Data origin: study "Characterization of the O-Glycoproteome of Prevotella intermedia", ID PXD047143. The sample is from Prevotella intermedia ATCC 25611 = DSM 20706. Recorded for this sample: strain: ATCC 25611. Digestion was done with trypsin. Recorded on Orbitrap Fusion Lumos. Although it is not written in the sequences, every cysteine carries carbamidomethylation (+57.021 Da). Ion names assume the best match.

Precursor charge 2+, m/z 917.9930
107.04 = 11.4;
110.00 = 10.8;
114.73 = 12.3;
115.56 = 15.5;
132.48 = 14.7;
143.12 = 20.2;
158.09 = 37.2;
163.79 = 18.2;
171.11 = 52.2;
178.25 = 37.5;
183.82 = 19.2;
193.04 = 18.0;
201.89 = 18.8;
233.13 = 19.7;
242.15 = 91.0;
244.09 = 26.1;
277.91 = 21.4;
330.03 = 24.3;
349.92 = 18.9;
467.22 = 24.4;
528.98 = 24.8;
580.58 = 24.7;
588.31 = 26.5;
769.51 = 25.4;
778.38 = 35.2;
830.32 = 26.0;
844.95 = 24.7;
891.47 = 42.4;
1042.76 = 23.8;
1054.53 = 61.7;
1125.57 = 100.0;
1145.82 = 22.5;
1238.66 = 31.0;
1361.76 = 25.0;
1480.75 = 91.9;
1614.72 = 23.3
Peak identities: [(588.31, "y5+"), (778.38, "y6+ +W[+3.9949]"), (891.47, "y7+ +L"), (1054.53, "y8+ +Y"), (1125.57, "y9+ +A"), (1238.66, "y10+ +I"), (1480.75, "y13+ +GAN"), (171.11, "b2+ +GL"), (242.15, "b3+ +A"), (158.09, "y1-NH3+"), (143.12, "a2+")]
Sequences that fit:
* GLAIGANIAYLW[+3.9949]GNLER (0.90)
Elemental formula: C83H131N23O24
Calculated monoisotopic mass: 1833.9737 Da
Mass error: -1.2 ppm
Matched intensity: 53%
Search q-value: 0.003
Precursor neutral mass: 1833.971 Da
Residues whose order the peaks leave open: G1-L2, G5-N7, G13-R17